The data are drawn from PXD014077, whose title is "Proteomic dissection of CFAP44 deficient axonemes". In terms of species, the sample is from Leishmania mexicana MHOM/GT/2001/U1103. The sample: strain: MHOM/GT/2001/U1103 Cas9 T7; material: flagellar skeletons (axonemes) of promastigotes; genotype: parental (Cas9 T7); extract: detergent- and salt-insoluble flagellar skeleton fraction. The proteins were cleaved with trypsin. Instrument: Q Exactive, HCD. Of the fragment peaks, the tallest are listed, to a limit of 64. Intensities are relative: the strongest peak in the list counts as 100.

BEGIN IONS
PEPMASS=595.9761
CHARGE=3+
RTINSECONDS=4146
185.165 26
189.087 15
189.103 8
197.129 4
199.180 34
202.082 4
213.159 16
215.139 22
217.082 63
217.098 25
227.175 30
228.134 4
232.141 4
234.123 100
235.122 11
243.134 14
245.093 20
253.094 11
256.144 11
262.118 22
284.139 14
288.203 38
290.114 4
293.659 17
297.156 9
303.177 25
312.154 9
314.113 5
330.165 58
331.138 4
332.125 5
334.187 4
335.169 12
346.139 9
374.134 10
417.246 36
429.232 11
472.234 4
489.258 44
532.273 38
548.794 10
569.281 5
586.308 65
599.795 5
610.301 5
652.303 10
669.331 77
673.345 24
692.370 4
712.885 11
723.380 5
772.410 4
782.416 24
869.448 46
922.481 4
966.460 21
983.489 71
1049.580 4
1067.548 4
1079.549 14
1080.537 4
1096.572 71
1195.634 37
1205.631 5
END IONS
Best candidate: NFSEIVLNSIHDELR
Conf.: 99%
Alternatives: n/a
Modified residues: none; Theoretical neutral mass: 1784.9057 Da; Mass error: +0.4 ppm; Share of listed intensity explained: 68%; Neutral mass: 1784.906 Da
Peak labels: 288.203: y2 | 417.246: y3 | 532.273: y4 | 669.331: y5 | 335.169: y5 2+ | 782.416: y6 | 869.448: y7 | 983.489: y8 | 1096.572: y9 | 548.794: y9 2+ | 1195.634: y10 | 262.118: b2 | 652.303: y5-NH3 | 966.460: y8-NH3 | 1079.549: y9-NH3 | 245.093: b2-NH3 | 331.138: b3-H2O | 332.125: b3-NH3 | 234.123: a2 | 185.165: IV-CO internal | 189.087: SE-CO internal | 202.082: NS internal | 213.159: IV internal | 215.139: EI-CO internal | 217.082: SE internal | 228.134: LN internal | 243.134: EI internal | 253.094: HD internal | 312.154: SEI-H2O internal | 330.165: SEI internal | 429.232: SEIV internal